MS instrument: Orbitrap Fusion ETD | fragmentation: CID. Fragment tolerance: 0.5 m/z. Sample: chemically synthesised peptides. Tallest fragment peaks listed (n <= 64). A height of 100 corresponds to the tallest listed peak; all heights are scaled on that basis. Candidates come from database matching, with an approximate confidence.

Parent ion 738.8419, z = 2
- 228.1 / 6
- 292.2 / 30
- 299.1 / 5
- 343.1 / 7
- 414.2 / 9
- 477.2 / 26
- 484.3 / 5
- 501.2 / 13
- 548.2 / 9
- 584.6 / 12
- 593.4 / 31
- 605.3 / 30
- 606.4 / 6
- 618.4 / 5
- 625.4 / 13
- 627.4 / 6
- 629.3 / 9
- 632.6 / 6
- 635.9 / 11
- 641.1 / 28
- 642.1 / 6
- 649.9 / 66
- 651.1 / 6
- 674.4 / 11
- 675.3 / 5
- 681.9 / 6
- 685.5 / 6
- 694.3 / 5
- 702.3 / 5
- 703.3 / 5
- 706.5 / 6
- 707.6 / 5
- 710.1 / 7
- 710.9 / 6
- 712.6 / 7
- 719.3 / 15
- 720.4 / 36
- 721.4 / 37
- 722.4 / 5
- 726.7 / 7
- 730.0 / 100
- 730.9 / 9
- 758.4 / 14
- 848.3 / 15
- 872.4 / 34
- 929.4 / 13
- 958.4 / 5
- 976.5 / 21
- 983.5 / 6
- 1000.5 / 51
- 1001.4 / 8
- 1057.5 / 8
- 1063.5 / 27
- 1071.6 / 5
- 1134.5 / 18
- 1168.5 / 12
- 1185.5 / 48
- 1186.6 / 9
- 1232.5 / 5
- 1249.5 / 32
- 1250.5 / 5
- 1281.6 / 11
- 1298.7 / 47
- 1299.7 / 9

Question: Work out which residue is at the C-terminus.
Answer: That is cysteine (C).

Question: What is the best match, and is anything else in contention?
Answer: NLDASKENGAGQIC(cam) (very strong, 99%)

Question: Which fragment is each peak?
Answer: 730.0 [p-H2O++]; 649.9 [b(13)++]; 1000.5 [b(10)]; 1185.5 [b(12)]; 1298.7 [b(13)]; 872.4 [b(8)]; 1249.5 [y(12)]; 593.4 [b(12)++]; 605.3 [y(6)]; 292.2 [y(2)]; 1063.5 [y(10)]; 477.2 [y(4)]; 976.5 [y(9)]; 1134.5 [y(11)]; 719.3 [y(7)]; 848.3 [y(8)]; 758.4 [b(7)]; 625.4 [y(12)++]; 929.4 [b(9)]; 501.2 [b(5)]; 1168.5 [b(12)-NH3]; 1281.6 [b(13)-NH3]; 414.2 [b(4)]; 629.3 [b(6)]; 1186.6 [b(12) 13C]; 1299.7 [b(13) 13C]; 548.2 [y(5)]; 1001.4 [b(10) 13C]; 1057.5 [b(11)]; 343.1 [b(3)]; 228.1 [b(2)]; 681.9 [y(13)++]; 983.5 [b(10)-NH3]; 606.4 [y(6) 13C]; 958.4 [y(9)-H2O]; 1250.5 [y(12) 13C]; 1232.5 [y(12)-NH3]; 484.3 [b(5)-NH3]; 702.3 [y(7)-NH3]

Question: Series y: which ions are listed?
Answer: y2, y4, y5, y6, y7, y8, y9, y10, y11, y12 and y13.

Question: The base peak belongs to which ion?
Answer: The annotation at m/z 730.0 is p-H2O++, which stands for the whole peptide after loss of water.

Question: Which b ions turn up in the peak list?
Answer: b2, b3, b4, b5, b6, b7, b8, b9, b10, b11, b12 and b13.